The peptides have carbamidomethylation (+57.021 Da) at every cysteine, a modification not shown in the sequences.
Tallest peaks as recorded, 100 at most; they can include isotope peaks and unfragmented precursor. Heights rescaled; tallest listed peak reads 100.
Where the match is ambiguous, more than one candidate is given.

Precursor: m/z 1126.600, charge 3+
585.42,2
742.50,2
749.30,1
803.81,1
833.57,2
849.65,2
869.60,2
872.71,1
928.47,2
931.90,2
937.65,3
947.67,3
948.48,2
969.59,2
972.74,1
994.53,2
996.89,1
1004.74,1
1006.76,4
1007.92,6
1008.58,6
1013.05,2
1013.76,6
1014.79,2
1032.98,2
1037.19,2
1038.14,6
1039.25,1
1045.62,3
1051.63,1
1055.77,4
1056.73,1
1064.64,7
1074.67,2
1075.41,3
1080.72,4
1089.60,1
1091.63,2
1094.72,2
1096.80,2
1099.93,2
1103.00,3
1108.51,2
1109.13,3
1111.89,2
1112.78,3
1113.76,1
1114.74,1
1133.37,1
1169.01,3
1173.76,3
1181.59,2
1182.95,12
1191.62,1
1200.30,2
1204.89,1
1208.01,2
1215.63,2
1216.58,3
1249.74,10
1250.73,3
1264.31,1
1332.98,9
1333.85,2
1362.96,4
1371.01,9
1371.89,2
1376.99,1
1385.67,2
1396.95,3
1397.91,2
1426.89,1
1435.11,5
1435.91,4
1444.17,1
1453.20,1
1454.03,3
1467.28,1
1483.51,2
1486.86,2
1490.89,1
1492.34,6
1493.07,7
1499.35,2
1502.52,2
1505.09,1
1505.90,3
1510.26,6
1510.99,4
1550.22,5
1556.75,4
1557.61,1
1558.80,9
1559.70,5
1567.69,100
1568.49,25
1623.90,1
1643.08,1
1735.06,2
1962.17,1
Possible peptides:
  HQKPTQLNPEGGILETEAAIHVSNVQLLDPK isolated at M+1 [85%]
Mods: none; Calculated monoisotopic mass: 3375.7787 Da; Cleavages seen: 12 of 30; From protein: Large ribosomal subunit protein uL24 (rplX, A6QJ81); Order not shown by the fragments: H1-Q2, P4-L7, P9-E10, G11-A19, S23-V25, L27-D29, P30-K31
Annotated peaks:
1013.76 y9
1112.78 y10
1249.74 y11
1362.96 y12
1103.00 y21^2
1492.34 y28^2
1556.75 y29^2
833.57 b7
947.67 b8
1173.76 b10
1064.64 b20^2
1182.95 b22^2
1332.98 b25^2
1396.95 b26^2
1567.69 b29^2
1094.72 y10-18
1055.77 b20-18^2
1558.80 b29-18^2 or b29-17^2
948.48 b8 13C
1014.79 y9 13C
1113.76 y10 13C
1250.73 y11 13C

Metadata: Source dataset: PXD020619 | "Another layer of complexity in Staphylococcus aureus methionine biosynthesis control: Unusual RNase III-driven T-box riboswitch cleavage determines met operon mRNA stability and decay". The analysed material came from Staphylococcus aureus subsp. aureus str. Newman. Cleavage enzyme: trypsin. Which fragmentation method? CID. MS2 resolution: low (0.5 m/z tolerance).